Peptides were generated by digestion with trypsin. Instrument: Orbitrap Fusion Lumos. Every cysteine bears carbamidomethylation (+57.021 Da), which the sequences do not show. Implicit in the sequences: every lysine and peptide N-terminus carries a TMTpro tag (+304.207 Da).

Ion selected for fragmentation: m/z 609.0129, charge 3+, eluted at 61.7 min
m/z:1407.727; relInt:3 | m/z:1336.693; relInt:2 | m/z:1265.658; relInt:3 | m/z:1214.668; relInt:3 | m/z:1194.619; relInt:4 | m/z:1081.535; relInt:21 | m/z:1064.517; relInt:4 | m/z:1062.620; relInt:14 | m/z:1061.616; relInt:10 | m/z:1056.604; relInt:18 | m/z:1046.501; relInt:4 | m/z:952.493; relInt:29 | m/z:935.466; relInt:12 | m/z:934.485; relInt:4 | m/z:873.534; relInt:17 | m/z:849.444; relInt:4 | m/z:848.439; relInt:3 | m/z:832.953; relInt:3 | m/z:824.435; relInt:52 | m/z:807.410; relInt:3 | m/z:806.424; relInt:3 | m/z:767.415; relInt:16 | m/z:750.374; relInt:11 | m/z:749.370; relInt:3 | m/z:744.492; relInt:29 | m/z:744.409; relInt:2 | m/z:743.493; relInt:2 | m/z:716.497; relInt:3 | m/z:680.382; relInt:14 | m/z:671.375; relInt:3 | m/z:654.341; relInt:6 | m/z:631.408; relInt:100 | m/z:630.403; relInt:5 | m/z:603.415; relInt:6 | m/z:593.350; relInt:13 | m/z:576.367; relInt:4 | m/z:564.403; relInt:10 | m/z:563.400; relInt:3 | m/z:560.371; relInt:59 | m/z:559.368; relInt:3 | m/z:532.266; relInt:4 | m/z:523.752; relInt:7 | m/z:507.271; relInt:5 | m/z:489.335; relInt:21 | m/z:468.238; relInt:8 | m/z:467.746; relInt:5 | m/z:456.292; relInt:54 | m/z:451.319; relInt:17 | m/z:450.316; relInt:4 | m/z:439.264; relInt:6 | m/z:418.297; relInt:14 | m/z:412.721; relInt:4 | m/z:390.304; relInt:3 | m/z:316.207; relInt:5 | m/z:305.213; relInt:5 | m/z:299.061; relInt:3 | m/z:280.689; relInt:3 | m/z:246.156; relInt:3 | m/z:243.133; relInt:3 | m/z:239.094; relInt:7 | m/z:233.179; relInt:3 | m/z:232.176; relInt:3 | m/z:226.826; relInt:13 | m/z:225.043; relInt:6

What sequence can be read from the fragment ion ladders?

Precursor m/z 609.0129, charge 3+, neutral mass 1824.017 Da.

The y ladder begins at 19.018 (water plus a proton) and is read from the C-terminus:
y2 246.156: +227.138 = a gap consistent with A + R, or L/I + N, or Q + V
y4 456.292: +210.136 = a gap consistent with L/I + P
y5 593.350: +137.058 = H
y6 680.382: +87.032 = S
y7 767.415: +87.033 = S
y8 824.435: +57.020 = G
y9 952.493: +128.058 = Q
y10 1081.535: +129.042 = E
y11 1194.619: +113.084 = L/I
y12 1265.658: +71.039 = A
y13 1336.693: +71.035 = A
y14 1407.727: +71.034 = A
From the end of the y ladder to the whole peptide (MH+): 417.30 = L/I with the terminal +304.21

Series: b; read from: N-terminus; start: a proton (1.007):
b1 418.297: +417.290 = L/I with the terminal +304.21
b2 489.335: +71.038 = A
b3 560.371: +71.036 = A
b4 631.408: +71.037 = A
b5 744.492: +113.084 = L/I
b6 873.534: +129.042 = E

What the steps support is LAAALEQGSSH(210.136 Da)(227.138 Da); they leave the rest open. L = Leu or Ile.

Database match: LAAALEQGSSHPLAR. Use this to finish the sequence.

210.136 Da is PL, whose residues add up to 210.137.
227.138 Da is AR, whose residues add up to 227.138.
Calculated mass 1824.018 Da; observed 1824.017 Da.

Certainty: 99%
Explained peaks: 243.133 internal-LE; 246.156 y2; 305.213 cleaved tag; 390.304 a1; 412.721 y8²⁺; 418.297 b1; 439.264 y4-NH3; 456.292 y4; 467.746 y9-H2O²⁺; 468.238 y9-NH3²⁺; 489.335 b2; 532.266 y10-H2O²⁺; 560.371 b3; 593.350 y5; 603.415 a4; 631.408 b4; 680.382 y6; 716.497 a5; 744.492 b5; 767.415 y7; 806.424 y8-H2O; 807.410 y8-NH3; 824.435 y8; 873.534 b6; 934.485 y9-H2O; 935.466 y9-NH3; 952.493 y9; 1064.517 y10-NH3; 1081.535 y10; 1194.619 y11; 1214.668 b10-H2O; 1265.658 y12; 1336.693 y13; 1407.727 y14